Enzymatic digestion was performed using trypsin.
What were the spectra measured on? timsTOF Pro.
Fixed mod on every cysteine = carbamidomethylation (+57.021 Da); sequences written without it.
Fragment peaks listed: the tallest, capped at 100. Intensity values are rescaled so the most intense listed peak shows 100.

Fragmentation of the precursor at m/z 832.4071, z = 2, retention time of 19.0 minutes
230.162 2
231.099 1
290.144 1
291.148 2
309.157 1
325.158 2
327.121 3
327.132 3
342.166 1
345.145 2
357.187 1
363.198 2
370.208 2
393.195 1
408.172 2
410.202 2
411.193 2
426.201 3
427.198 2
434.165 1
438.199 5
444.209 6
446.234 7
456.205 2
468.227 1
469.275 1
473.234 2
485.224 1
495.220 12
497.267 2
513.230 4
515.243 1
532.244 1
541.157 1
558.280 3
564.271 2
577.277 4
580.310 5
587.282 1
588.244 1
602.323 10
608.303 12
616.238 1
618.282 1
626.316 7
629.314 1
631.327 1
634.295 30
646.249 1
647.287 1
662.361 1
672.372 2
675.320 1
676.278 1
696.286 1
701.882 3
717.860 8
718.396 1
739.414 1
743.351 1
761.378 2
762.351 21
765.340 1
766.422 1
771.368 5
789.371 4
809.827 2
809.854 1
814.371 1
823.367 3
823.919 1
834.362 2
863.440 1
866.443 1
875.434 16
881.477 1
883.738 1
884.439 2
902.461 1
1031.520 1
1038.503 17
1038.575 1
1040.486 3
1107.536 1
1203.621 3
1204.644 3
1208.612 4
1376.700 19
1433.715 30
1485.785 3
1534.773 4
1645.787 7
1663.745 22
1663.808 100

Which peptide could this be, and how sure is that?
ETGPAGLYLQGMGVDR
Match probability: 99%

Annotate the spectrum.
1663.81 precursor | 1433.72 y14 | 634.30 y6 | 762.35 y7 | 1376.70 y13 | 1038.50 y9 | 875.43 y8 | 495.22 b6-H2O | 608.30 b7-H2O | 626.32 b7 | 446.23 y4 | 771.37 b8-H2O | 438.20 b5-H2O | 513.23 b6 | 577.28 y5 | 789.37 b8 | 1208.61 y11 | 1534.77 y15 | 456.21 b5 | 761.38 a8 | 884.44 b9-H2O | 902.46 b9 | 231.10 b2 | 290.14 y2 | 631.33 y12-H2O 2+